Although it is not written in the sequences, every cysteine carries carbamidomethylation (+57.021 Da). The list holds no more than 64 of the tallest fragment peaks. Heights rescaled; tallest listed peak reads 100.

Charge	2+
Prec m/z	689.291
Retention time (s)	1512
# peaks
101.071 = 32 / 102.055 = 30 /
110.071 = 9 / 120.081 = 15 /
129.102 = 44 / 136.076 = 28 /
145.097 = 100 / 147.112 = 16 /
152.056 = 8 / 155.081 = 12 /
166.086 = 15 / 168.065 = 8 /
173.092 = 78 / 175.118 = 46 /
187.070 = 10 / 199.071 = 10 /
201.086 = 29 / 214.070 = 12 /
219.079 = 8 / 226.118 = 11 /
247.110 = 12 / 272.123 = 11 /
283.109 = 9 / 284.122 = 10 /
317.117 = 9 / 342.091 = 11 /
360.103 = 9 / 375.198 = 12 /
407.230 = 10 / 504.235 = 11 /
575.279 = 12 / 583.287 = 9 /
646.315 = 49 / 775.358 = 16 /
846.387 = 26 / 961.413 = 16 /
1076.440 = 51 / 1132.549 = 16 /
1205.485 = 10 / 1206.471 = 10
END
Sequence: TAEDDAEAAEAER
Match confidence: high
Also possible: none
PTMs: none
Formula: C53H84N16O27
Theoretical neutral mass: 1376.5692 Da
Bonds covered: 10 of 12
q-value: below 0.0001
Organism: Phaeocystis antarctica
Precursor neutral mass: 1376.567 Da
Annotation:
102.055: Imm-E
145.097: a2
155.081: b2-H2O
173.092: b2
175.118: y1
187.070: int DA
201.086: int AE
272.123: int AEA
284.122: b3-H2O
342.091: int EDD-H2O
360.103: int EDD
375.198: y3
504.235: y4
575.279: y5
646.315: y6
775.358: y7
846.387: y8
961.413: y9
1076.440: y10
1205.485: y11

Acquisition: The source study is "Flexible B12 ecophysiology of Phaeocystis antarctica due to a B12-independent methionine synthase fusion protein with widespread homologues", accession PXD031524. Species of origin: Phaeocystis antarctica. Tryptic digests of culture proteins; trap and C18 reverse-phase nano-LC (140 min gradient) on a Q Exactive Orbitrap, data-dependent top-10 MS2, label-free. Digestion: trypsin. Instrument = Q Exactive.